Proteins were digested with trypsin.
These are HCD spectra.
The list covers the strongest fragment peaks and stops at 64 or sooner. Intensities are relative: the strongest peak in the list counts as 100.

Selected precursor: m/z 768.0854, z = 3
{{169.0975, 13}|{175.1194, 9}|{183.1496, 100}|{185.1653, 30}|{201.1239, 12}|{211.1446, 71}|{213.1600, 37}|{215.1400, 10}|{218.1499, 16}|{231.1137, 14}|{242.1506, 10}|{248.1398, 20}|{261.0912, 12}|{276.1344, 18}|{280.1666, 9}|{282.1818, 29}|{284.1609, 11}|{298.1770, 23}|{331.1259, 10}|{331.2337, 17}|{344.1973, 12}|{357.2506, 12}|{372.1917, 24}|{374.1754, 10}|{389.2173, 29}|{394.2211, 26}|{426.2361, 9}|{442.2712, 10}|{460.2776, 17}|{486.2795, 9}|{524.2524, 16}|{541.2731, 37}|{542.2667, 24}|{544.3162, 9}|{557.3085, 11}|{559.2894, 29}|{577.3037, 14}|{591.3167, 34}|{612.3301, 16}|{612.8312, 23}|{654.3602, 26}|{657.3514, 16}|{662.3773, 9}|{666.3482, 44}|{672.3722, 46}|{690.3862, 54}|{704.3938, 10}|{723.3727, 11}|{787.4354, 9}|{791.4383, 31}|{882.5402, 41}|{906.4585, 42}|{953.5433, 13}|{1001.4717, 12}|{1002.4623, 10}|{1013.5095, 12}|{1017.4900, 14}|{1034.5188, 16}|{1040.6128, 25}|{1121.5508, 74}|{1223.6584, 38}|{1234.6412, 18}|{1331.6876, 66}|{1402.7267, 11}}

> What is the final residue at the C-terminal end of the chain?
Residue: lysine (K).

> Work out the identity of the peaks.
y2 +AK at 218.1499 | y3 +L at 331.2337 | y4 +E at 460.2776 | y5 +M at 591.3167 | y7 +SI at 791.4383 | y8 +D at 906.4585 | y9 +Q at 1034.5188 | y10 +S at 1121.5508 | y11 +L at 1234.6412 | y12 +P at 1331.6876 | y12(2+) at 666.3482 | y13 +A at 1402.7267 | b2 +QF at 276.1344 | b3 +I at 389.2173 | b5 +ST at 577.3037 | b6 +L at 690.3862 | b7 +P at 787.4354 | y2-NH3 at 201.1239 | y9-NH3 at 1017.4900 | b3-NH3 at 372.1917 | b5-H2O at 559.2894 | b6-H2O at 672.3722 | b9-H2O at 953.5433 | a2 at 248.1398 | int AP at 169.0975 | int LP-CO at 183.1496 | int LP at 211.1446 | int TL at 215.1400 | int ME at 261.0912 | int PLS-H2O at 280.1666 | int PIA at 282.1818 | int PLS at 298.1770 | int SQD at 331.1259 | int IME at 374.1754 | int PLSQ at 426.2361

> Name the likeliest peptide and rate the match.
- QFISTLPIAPLSQDSIMELAK [99%]